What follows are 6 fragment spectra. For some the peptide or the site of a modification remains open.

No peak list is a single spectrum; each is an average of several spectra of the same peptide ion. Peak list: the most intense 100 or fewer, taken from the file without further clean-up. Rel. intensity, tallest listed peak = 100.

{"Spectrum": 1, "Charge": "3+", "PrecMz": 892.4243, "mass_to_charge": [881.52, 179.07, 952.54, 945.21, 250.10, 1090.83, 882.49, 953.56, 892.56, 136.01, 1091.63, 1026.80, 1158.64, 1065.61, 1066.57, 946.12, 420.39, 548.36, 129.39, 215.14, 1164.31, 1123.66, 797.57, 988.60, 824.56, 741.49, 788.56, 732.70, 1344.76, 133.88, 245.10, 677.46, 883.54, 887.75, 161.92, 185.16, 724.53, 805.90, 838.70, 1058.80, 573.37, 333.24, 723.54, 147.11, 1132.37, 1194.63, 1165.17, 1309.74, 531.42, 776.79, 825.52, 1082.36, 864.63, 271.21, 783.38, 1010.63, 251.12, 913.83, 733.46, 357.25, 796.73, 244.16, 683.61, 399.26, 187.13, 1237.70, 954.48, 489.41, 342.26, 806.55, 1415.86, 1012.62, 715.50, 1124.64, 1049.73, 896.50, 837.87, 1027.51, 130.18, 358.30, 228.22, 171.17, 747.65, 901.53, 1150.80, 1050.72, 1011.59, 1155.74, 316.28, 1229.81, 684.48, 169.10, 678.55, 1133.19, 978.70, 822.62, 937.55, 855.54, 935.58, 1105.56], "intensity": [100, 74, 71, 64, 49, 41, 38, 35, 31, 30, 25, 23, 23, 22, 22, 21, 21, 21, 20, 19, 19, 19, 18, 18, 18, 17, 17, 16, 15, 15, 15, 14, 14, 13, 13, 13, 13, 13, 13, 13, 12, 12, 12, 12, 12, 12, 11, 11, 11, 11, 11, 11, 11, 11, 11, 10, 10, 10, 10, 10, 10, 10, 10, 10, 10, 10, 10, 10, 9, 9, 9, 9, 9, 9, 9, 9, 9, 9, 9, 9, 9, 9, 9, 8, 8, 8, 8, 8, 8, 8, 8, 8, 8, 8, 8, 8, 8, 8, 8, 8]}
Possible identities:
1. VDTTQTLHNLNEDELAGFEQSWK [very high, 99%]
Modified residues: none | Calculated mass: 2674.2511 Da
Assignments: 881.52 -> y7 | 952.54 -> y8 | 882.49 -> y7 isotope | 953.56 -> y8 isotope | 1065.61 -> y9 | 420.39 -> y3 | 548.36 -> y4 | 215.14 -> b2 | 1123.66 -> b10 | 824.56 -> y6 | 741.49 -> b7-H2O or b13^2+ | 677.46 -> y5 | 805.90 -> b14^2+ | 333.24 -> y2 | 147.11 -> y1 | 1194.63 -> y10 | 1309.74 -> y11 | 825.52 -> y6 isotope | 1010.63 -> b9 | 399.26 -> b4-H2O | 187.13 -> a2 | 1237.70 -> b11 | 1124.64 -> b10 isotope | 896.50 -> b8 | 1011.59 -> b9 isotope | 316.28 -> b3 or y2-NH3 | 678.55 -> y5 isotope | 935.58 -> y8-NH3 | 1105.56 -> b10-H2O

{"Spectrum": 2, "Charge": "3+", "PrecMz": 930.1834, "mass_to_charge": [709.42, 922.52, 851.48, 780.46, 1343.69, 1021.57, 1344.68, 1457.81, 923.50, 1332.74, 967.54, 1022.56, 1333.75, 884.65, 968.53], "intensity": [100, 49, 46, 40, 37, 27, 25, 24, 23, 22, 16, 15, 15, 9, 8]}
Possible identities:
1. RVPTITEGINFDLPDVVAAAPPIAGVR [high, 90%]
Modified residues: none | Calculated mass: 2787.5283 Da
Assignments: 709.42 -> y7 | 922.52 -> y10 | 851.48 -> y9 | 780.46 -> y8 | 1343.69 -> b12 | 1021.57 -> y11 | 1344.68 -> b12 isotope | 923.50 -> y10 isotope | 1332.74 -> y14 | 967.54 -> b9 | 1022.56 -> y11 isotope | 1333.75 -> y14 isotope | 884.65 -> b16^2+

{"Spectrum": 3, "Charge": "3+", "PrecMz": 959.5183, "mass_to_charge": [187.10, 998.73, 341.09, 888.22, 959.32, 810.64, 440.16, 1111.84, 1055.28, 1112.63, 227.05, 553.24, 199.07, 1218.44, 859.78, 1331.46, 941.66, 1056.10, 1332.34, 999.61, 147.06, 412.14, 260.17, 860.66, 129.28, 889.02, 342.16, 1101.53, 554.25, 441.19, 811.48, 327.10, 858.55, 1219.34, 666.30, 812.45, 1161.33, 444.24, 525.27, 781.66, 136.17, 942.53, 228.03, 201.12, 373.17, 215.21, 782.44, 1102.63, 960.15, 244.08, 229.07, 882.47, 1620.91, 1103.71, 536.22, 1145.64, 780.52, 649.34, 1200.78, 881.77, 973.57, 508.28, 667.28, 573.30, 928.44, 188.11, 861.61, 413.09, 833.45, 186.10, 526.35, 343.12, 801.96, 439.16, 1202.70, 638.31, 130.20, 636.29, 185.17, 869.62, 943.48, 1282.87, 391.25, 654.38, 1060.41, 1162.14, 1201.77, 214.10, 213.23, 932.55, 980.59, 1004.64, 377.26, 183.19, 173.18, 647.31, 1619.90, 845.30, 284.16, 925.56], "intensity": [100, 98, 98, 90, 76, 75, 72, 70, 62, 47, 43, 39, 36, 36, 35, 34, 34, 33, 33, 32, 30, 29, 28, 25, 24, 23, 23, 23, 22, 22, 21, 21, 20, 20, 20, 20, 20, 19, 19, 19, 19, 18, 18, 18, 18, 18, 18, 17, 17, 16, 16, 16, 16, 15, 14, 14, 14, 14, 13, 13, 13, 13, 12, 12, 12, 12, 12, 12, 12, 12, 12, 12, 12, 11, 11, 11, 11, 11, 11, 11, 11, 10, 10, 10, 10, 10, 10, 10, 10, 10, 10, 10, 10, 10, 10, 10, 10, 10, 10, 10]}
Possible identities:
1. TIPENVLIN[Deamidated]YVGPQHVQDATIEAILK [very low, 35%]
2. TIPENVLINYVGPQ[Deamidated]HVQDATIEAILK [very low, 30%]
3. TIPENVLINYVGPQHVQ[Deamidated]DATIEAILK [very low, 25%]
4. TIPEN[Deamidated]VLINYVGPQHVQDATIEAILK [very low, 5%]
Localization is not certain.
Assignments, assuming the first: 187.10 -> a2 | 998.73 -> y18^2+ | 888.22 -> y24^3+ or b16^2+ | 810.64 -> y15^2+ | 1111.84 -> y20^2+ | 1055.28 -> y19^2+ | 1218.44 -> y22^2+ | 859.78 -> y16^2+ | 1331.46 -> y24^2+ | 941.66 -> y17^2+ | 147.06 -> y1 | 260.17 -> y2 | 1101.53 -> y10 | 858.55 -> y8 | 444.24 -> y4 | 136.17 -> Y immonium | 373.17 -> y3 | 215.21 -> b2 | 1102.63 -> y10 isotope | 1200.78 -> y11 | 973.57 -> y9 | 573.30 -> y5 | 636.29 -> b6-H2O | 654.38 -> b6 | 1201.77 -> y11 isotope | 1619.90 -> y15 | 284.16 -> a3

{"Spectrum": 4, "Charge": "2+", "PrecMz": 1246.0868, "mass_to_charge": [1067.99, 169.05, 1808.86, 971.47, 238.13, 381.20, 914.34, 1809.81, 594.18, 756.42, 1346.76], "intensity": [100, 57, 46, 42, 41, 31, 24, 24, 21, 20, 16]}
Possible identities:
1. STPAPSAAPSYDDLFGASLFDSFK [high, 90%]
Modified residues: none | Calculated mass: 2490.1591 Da
Assignments: 1067.99 -> y20^2+ | 1808.86 -> y16 | 971.47 -> y9 | 381.20 -> y3 | 914.34 -> y8 | 1809.81 -> y16 isotope | 594.18 -> b7-H2O | 756.42 -> y6 | 1346.76 -> y12

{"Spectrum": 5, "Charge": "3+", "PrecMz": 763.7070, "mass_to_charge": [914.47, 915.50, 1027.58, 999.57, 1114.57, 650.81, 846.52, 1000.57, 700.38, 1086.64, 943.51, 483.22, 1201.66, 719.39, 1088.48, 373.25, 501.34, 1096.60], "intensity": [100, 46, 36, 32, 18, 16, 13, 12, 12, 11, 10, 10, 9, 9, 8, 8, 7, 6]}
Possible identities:
1. RQEAVSGEGLSSQNQEISQGGK [low, 60%]
Assignments: 914.47 -> b9 | 915.50 -> b9 isotope | 1027.58 -> b10 | 999.57 -> a10 | 1114.57 -> b11 | 846.52 -> y8 | 700.38 -> y7-H2O or a7 | 1086.64 -> a11 | 943.51 -> y9-NH3 | 1201.66 -> b12 | 1088.48 -> y10 | 1096.60 -> b11-H2O

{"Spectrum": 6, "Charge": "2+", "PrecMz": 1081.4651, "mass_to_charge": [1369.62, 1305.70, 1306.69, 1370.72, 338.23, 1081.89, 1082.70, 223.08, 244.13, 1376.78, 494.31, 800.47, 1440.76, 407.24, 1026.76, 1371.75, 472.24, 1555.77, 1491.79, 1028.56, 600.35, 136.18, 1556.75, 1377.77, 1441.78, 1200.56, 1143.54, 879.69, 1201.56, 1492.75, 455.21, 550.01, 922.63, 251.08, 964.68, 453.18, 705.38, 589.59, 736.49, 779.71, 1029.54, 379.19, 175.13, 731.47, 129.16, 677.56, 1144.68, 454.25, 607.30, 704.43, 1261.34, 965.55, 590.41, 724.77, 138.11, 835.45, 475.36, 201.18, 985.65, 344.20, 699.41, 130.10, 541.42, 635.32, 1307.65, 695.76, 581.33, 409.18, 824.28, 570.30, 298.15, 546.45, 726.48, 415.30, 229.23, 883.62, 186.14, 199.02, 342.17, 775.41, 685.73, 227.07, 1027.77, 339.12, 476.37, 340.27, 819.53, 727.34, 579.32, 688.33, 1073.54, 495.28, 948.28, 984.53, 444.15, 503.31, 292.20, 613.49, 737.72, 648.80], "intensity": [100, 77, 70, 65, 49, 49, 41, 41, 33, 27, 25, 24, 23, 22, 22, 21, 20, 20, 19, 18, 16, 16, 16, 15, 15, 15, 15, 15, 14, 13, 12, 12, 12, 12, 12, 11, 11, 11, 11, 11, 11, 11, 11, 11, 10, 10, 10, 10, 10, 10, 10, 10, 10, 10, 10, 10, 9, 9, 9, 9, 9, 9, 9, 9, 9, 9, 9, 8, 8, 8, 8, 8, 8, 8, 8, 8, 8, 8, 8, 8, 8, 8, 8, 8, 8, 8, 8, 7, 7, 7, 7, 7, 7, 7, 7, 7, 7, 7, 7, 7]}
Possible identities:
1. SYQDLDAPEDEVTVM[Oxidation]DYR [very high, 99%]
Modified residues: oxidation on M15 | Calculated mass: 2160.9157 Da
Assignments: 1369.62 -> y11 | 1370.72 -> y11 isotope | 338.23 -> y2 | 223.08 -> a2 | 494.31 -> b4 | 800.47 -> y6 | 1440.76 -> y12 | 1555.77 -> y13 | 1028.56 -> y8 | 600.35 -> y4 | 136.18 -> Y immonium | 1556.75 -> y13 isotope | 1441.78 -> y12 isotope | 1143.54 -> y9 | 251.08 -> b2 | 453.18 -> y3 | 705.38 -> b6-NH3 | 1029.54 -> y8 isotope | 379.19 -> b3 | 175.13 -> y1 | 1144.68 -> y9 isotope | 607.30 -> b5 | 704.43 -> b6-H2O | 699.41 -> y5 | 775.41 -> b7-H2O | 579.32 -> a5 | 495.28 -> b4 isotope

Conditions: Material from Zea mays was analysed. Frag. method: HCD. Fragment masses are of low resolution, good to about 0.5 m/z.